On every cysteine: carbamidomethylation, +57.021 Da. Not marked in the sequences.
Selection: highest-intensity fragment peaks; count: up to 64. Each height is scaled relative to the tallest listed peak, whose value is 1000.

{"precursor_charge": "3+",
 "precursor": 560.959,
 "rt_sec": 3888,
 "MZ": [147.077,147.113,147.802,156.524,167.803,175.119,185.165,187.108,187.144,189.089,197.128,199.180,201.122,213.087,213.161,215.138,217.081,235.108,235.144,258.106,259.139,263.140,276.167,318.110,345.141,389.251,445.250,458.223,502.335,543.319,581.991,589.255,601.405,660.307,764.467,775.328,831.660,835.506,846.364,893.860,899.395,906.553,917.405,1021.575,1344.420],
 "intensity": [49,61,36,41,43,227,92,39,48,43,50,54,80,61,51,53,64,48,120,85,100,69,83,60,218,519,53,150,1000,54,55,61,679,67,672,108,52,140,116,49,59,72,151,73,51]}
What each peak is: y2+ +SR[Methyl] (276.167) | y3+ +L (389.251) | y4+ +I (502.335) | y5+ +V (601.405) | y6+ +Y (764.467) | y7+ +A (835.506) | y8+ +A (906.553) | y9+ +D (1021.575) | b2+ +TD (217.081) | b3+ +Q (345.141) | b4+ +I (458.223) | b6+ +MA (660.307) | b7+ +D (775.328) | b8+ +A (846.364) | b9+ +A (917.405) | y2-NH3+ (259.139) | b9-H2O+ (899.395) | a2+ (189.089) | internal VI-CO (185.165) | internal LS (201.122) | internal VI (213.161) | internal AY (235.108) | internal YV-CO (235.144) | internal ADA (258.106) | internal YV (263.140) | internal MAD (318.110)
Match: TDQIMADAAYVILSR[Methyl] (uncertain)
Precursor neutral mass: 1679.855 Da

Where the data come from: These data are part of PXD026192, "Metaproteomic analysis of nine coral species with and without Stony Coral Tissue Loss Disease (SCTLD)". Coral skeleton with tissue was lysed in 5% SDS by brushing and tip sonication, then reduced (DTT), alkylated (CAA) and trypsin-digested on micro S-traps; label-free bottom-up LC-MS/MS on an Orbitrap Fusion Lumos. Experimental condition: organism: Dichocoenia stokesii; material: coral nubbin (tissue with skeleton). Peptides were produced with trypsin as the protease. Spectra from Orbitrap Fusion Lumos.